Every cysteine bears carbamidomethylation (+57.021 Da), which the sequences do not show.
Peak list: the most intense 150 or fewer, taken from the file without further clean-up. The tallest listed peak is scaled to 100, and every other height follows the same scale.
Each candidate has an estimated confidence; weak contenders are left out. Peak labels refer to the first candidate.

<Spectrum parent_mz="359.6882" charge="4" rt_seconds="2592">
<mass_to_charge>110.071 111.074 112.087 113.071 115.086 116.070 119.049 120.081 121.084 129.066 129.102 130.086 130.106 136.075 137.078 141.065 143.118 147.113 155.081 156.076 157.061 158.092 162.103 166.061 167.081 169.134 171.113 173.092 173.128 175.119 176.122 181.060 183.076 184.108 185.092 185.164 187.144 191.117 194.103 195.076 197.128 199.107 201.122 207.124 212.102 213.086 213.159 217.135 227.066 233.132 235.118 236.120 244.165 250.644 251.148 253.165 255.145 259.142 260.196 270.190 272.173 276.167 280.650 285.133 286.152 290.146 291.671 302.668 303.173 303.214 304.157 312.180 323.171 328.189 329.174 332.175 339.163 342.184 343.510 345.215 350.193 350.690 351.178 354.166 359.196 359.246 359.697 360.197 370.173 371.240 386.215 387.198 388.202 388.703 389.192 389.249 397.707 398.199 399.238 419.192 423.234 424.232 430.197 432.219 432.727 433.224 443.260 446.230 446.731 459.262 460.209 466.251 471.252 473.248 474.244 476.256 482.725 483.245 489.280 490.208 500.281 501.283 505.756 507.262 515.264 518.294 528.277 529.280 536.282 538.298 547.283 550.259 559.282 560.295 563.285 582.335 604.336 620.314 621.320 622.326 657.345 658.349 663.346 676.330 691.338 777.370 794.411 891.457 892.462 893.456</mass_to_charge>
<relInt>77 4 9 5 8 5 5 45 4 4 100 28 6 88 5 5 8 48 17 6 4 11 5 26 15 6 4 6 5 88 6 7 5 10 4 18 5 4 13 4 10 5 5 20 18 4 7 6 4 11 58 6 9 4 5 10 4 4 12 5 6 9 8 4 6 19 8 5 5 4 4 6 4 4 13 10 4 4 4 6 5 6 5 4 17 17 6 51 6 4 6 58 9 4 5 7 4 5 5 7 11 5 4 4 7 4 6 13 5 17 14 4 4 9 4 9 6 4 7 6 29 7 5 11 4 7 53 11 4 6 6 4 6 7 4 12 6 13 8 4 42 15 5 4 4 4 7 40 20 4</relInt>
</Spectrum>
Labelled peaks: 175.119 y_1 | 276.167 y_2 | 423.234 y_3 | 560.295 y_4 | 280.650 y_4++ | 657.345 y_5 | 329.174 y_5++ | 794.411 y_6 | 397.707 y_6++ | 891.457 y_7 | 446.230 y_7++ | 343.510 y_8+++ | 563.285 y_9++ | 620.314 y_10++ | 197.128 b_2 | 507.262 b_9++ | 158.092 y_1-NH3 | 259.142 y_2-NH3 | 777.370 y_6-NH3 | 389.192 y_6-NH3++ | 505.756 y_8-H2O++ | 169.134 a_2 | 110.071 imm. H | 112.087 imm. R-NH3 | 120.081 imm. F | 111.074 imm. H M+1 | 121.084 imm. F M+1 | 176.122 y_1 M+1 | 446.731 y_7++ M+1 | 658.349 y_5 M+1 | 892.462 y_7 M+1
Proposed sequence: VPNPHPHPHFTR
Reliability: 99%
Calculated monoisotopic mass: 1434.7269 Da
Error: -2.2 ppm
Bond coverage: 10 of 11
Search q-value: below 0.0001

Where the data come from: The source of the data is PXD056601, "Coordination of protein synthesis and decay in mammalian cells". Species: Mus musculus. FASP digestion (TCEP reduction, iodoacetamide alkylation, trypsin/LysC), C18 StageTip desalting; nanoLC on 50 cm C18 column, 150 min gradient, Orbitrap Exploris 480, data-dependent HCD acquisition, label-free quantification. The digest was prepared with trypsin. Instrument used: Orbitrap Exploris 480. Fragmentation used: HCD.